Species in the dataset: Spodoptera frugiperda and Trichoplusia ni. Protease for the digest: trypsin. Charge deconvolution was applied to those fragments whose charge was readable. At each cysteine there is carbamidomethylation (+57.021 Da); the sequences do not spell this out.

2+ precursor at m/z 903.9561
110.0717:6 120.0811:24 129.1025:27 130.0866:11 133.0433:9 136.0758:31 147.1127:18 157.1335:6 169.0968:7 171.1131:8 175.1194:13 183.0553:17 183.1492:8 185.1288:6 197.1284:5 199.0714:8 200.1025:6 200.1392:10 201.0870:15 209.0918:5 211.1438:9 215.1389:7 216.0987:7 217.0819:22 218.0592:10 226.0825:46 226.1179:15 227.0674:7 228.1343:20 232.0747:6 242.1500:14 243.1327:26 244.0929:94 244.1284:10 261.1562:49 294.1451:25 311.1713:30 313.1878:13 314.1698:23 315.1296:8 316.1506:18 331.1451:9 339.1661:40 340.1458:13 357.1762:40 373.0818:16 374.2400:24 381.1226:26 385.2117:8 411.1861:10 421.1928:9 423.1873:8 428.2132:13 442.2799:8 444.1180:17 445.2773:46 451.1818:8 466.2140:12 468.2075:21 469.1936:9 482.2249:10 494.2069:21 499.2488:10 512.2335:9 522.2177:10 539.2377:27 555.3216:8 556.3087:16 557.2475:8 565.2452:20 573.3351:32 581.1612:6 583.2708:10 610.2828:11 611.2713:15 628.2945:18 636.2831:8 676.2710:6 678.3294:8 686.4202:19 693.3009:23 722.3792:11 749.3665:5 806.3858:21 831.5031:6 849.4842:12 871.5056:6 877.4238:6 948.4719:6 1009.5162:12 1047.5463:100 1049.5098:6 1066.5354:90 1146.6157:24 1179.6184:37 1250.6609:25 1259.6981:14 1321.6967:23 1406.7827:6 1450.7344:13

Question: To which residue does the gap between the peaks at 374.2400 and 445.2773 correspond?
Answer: The residue matching the gap of 71.0373 is alanine (A), residue mass 71.0371.

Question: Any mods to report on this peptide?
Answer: No, none to report.

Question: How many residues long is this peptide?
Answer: 16 amino acid residues.

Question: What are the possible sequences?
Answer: ENLEAAIGCYIQALNK
Match probability: 0.99
Also possible: none found

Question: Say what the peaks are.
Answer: 129.1025 -> y1-H2O, 130.0866 -> y1-NH3, 133.0433 -> immonium C(cam), 136.0758 -> immonium Y, 147.1127 -> y1, 157.1335 -> int. AI-CO, 171.1131 -> int. IG, 185.1288 -> int. AI, 200.1025 -> int. QA, 200.1392 -> int. NL-CO, 201.0870 -> int. EA, 215.1389 -> int. LE-CO, 216.0987 -> a2, 218.0592 -> int. GC, 226.0825 -> b2-H2O, 227.0674 -> b2-NH3, 228.1343 -> int. NL, 242.1500 -> int. IQ, 243.1327 -> int. LE, 244.0929 -> b2, 244.1284 -> y2-NH3, 261.1562 -> y2, 313.1878 -> int. IQA, 314.1698 -> int. LEA, 331.1451 -> int. IGC, 339.1661 -> b3-H2O, 357.1762 -> b3, 374.2400 -> y3, 381.1226 -> int. GCY, 385.2117 -> int. LEAA, 428.2132 -> int. NLEA, 445.2773 -> y4, 468.2075 -> b4-H2O, 469.1936 -> b4-NH3, 494.2069 -> int. IGCY, 556.3087 -> y5-NH3, 565.2452 -> int. CYIQ, 573.3351 -> y5, 610.2828 -> b6-H2O, 611.2713 -> b6-NH3, 628.2945 -> b6, 686.4202 -> y6, 849.4842 -> y7, 1009.5162 -> y8, 1049.5098 -> y9-NH3, 1066.5354 -> y9, 1179.6184 -> y10, 1250.6609 -> y11, 1321.6967 -> y12, 1450.7344 -> y13

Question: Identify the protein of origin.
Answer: 40-kDa huntingtin-associated protein (LOC118271958, A0A9R0D870, Spodoptera frugiperda), residues 128 to 143.

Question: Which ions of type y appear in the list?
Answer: y1, y2, y3, y4, y5, y6, y7, y8, y9, y10, y11, y12 and y13.